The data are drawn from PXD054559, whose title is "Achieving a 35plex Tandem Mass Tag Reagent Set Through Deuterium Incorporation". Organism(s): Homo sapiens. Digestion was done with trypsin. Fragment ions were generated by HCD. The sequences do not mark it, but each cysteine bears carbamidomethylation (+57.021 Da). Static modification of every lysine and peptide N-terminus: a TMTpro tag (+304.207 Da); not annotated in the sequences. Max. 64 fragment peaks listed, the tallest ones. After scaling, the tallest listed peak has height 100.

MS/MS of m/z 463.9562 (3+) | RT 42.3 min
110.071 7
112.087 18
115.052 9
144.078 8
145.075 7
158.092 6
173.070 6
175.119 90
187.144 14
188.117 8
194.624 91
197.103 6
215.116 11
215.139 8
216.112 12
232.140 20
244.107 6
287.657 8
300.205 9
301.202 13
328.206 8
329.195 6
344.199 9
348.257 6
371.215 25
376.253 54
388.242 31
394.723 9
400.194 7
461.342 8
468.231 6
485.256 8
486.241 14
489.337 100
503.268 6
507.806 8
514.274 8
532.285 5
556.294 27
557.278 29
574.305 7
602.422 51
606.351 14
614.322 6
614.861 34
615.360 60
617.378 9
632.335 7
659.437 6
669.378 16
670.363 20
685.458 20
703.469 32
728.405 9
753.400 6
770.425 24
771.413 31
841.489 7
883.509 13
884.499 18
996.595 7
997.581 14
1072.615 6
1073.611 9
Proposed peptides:
  ALLTLADGRR (confidence 99%)
PTMs: only the fixed ones
Elemental formula: C54[13C]7H109N17[15N]2O17
Calculated monoisotopic mass: 1388.8424 Da
Error: +3.1 ppm
Intensity explained: 72%
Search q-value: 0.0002
From protein: Annexin A3 (ANXA3, P12429)
Organism: Homo sapiens
Residues the ladder does not order: G8-R9
Fragment assignments: 175.119 = y1, 388.242 = y3, 194.624 = y3^2, 503.268 = y4, 574.305 = y5, 287.657 = y5^2, 344.199 = y6^2, 394.723 = y7^2, 507.806 = y9^2, 376.253 = b1, 489.337 = b2, 602.422 = b3, 703.469 = b4, 158.092 = y1-NH3, 371.215 = y3-NH3, 485.256 = y4-H2O, 486.241 = y4-NH3, 556.294 = y5-H2O, 557.278 = y5-NH3, 669.378 = y6-H2O, 670.363 = y6-NH3, 770.425 = y7-H2O, 771.413 = y7-NH3, 883.509 = y8-H2O, 884.499 = y8-NH3, 996.595 = y9-H2O, 997.581 = y9-NH3, 685.458 = b4-H2O, 348.257 = a1, 461.342 = a2, 187.144 = internal LT-CO, 215.139 = internal LT, 400.194 = internal ADGR, 112.087 = imm R-NH3